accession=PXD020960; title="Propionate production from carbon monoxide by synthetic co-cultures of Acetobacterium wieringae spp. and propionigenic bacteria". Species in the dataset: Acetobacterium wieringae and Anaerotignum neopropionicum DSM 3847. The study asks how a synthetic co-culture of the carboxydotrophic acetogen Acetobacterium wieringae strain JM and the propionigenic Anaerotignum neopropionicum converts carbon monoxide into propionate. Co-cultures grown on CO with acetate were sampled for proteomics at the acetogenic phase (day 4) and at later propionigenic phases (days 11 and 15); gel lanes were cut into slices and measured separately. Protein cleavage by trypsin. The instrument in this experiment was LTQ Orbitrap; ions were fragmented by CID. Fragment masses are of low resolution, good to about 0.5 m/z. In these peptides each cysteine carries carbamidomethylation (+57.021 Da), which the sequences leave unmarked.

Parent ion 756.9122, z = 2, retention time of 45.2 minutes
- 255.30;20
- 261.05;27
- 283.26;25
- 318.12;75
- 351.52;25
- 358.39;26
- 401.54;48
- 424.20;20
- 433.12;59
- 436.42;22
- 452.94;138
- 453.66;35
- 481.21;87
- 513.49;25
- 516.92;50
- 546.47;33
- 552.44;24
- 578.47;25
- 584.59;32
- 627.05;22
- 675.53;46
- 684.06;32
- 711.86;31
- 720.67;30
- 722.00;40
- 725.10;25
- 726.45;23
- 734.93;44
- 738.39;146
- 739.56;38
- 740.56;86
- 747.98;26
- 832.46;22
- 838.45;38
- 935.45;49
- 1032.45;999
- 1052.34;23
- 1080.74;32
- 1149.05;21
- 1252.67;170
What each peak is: b(2) 261.05, b(3) 318.12, y(4) 433.12, a(4) 452.94, b(4) 481.21, y(9)²⁺ 516.92, y(5) 546.47, y(11)²⁺ 627.05, y(6) 675.53, p-H2O²⁺ 747.98, b(7) 838.45, y(8) 935.45, y(9) 1032.45, b(9) 1080.74, y(11) 1252.67
Putative peptide: IFGYPFIEISAQK
Match confidence: confident
Other possibilities: none
Modifications: none | Calculated mass: 1511.8024 Da | Precursor error: +4.9 ppm | Intensity explained: 68% | Cleavages seen: 7 of 12 | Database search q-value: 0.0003 | Stretches of unproven order: I1-F2, F6-I7, S10-K13